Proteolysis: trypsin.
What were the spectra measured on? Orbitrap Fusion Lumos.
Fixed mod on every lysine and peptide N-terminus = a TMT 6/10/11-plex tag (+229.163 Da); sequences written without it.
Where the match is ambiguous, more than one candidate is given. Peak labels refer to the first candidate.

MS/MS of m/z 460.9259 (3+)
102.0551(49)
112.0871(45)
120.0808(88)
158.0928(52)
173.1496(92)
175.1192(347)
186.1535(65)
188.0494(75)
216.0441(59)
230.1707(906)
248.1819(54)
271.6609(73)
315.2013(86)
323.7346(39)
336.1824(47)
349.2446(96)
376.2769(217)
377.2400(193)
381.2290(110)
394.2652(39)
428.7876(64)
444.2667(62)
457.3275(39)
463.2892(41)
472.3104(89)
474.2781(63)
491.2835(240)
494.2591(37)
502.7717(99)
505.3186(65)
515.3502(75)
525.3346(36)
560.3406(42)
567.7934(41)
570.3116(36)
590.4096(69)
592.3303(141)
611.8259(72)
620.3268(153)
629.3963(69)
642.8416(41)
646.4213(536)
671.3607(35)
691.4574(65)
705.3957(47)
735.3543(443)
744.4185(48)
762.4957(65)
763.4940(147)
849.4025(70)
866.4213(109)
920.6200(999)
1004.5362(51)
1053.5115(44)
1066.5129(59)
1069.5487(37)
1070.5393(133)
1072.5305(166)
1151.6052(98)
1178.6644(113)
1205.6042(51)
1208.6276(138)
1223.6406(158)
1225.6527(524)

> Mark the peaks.
175.1192 y1
646.4213 y3
381.2290 y4++
1004.5362 y6
502.7717 y6++
377.2400 b1
491.2835 b2
620.3268 b3
735.3543 b4
849.4025 b5
158.0928 y1-NH3
515.3502 y2-NH3
629.3963 y3-NH3
315.2013 y3-NH3++
744.4185 y4-NH3
494.2591 y6-NH3++
349.2446 a1
463.2892 a2
592.3303 a3
102.0551 E immonium
112.0871 R-NH3 immonium
120.0808 F immonium
230.1707 whole tag

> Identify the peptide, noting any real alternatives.
1) FNEDNKR: secure